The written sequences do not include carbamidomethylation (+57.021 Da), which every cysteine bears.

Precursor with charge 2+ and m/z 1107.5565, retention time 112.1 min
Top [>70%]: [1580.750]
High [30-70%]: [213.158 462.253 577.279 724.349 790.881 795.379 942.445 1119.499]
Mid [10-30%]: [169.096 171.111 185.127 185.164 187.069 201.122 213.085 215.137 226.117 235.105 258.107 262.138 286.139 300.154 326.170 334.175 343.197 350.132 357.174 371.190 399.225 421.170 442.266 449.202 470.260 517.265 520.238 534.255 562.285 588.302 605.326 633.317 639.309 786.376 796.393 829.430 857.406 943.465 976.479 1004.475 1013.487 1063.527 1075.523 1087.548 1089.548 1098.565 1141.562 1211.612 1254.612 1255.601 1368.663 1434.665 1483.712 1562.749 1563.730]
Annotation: 185.127 [internal LA], 185.164 [a2], 187.069 [internal AD], 201.122 [internal SI], 213.085 [internal PD], 213.158 [b2], 235.105 [internal AY], 258.107 [internal ADA], 262.138 [y2], 300.154 [internal LAD], 326.170 [internal PDL], 350.132 [internal DAY], 371.190 [internal LADA], 399.225 [b4], 421.170 [internal ADAY], 442.266 [a5], 462.253 [y4], 470.260 [b5], 562.285 [y10-H2O(2+)], 577.279 [y5], 605.326 [a6], 633.317 [b6], 639.309 [internal PDLNQA], 724.349 [y6], 790.881 [y14(2+)], 795.379 [y7], 942.445 [y8], 1013.487 [y9], 1141.562 [y10], 1254.612 [b12-NH3], 1255.601 [y11], 1368.663 [y12], 1483.712 [y13], 1562.749 [y14-H2O], 1563.730 [y14-NH3], 1580.750 [y14]
Candidate sequences:
1. VLADAYPDLNQAFAFDSIDK via the M+1 peak [90%]
Elemental formula: C101H149N23O33; Share of listed intensity explained: 66%; Bond coverage: 15 of 19; Measured neutral mass: 2213.098 Da (M+1 peak); Order taken from the database: V1-L2, A3-D4, S17-I18, D19-K20

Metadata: Proteins were proteolysed with trypsin. The mass spectrometer used was Q Exactive Plus, with HCD as the fragmentation method.